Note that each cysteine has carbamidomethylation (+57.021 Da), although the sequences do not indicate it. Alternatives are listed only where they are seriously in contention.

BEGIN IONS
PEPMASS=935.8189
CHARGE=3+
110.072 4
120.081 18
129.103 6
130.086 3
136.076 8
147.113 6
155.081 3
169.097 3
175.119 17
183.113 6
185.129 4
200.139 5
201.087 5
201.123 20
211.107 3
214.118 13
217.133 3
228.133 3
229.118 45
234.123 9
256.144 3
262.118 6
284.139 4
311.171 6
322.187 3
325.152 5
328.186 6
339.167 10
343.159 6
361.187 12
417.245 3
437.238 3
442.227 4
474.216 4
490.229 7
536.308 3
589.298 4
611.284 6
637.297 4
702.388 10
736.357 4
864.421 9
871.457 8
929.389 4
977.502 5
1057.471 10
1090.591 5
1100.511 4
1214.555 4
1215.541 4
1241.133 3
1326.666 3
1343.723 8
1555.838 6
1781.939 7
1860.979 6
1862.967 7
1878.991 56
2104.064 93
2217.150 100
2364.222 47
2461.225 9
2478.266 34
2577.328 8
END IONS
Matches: {"VEVNFIN[-17.0265]GAPPELVLLGENDRELER": "low"}
Identified fragments: 120.081 is Imm-F; 169.097 is internal AP; 175.119 is y1; 201.123 is a2; 211.107 is b2-H2O; 214.118 is internal VN; 229.118 is b2; 234.123 is internal NF-CO; 262.118 is internal NF; 325.152 is internal EVN-H2O; 328.186 is b3; 339.167 is internal IN[-17.0265]GA; 343.159 is internal EVN; 361.187 is internal VNF; 417.245 is y3; 437.238 is internal PPEL; 442.227 is b4; 490.229 is internal EVNF; 536.308 is internal PPELV; 589.298 is b5; 702.388 is b6; 1326.666 is y11-NH3; 1555.838 is y13; 1781.939 is y15; 1860.979 is y16-H2O; 1878.991 is y16; 2104.064 is b20; 2217.150 is y20; 2364.222 is y21; 2461.225 is y22-NH3; 2478.266 is y22; 2577.328 is y23

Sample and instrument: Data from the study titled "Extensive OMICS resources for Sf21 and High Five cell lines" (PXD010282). Organisms in this study: Spodoptera frugiperda and Trichoplusia ni. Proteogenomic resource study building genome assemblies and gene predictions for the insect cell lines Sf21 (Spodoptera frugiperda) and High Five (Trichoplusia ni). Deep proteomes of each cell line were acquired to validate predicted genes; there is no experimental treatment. Sample details: strain: Sf21; material: cells; extract: tryptic peptides, high pH reversed-phase prefractionated; method: MaxQuant Andromeda peak list, HCD FTMS. The protease used was trypsin. Note that fragments of known charge are reported as if singly charged.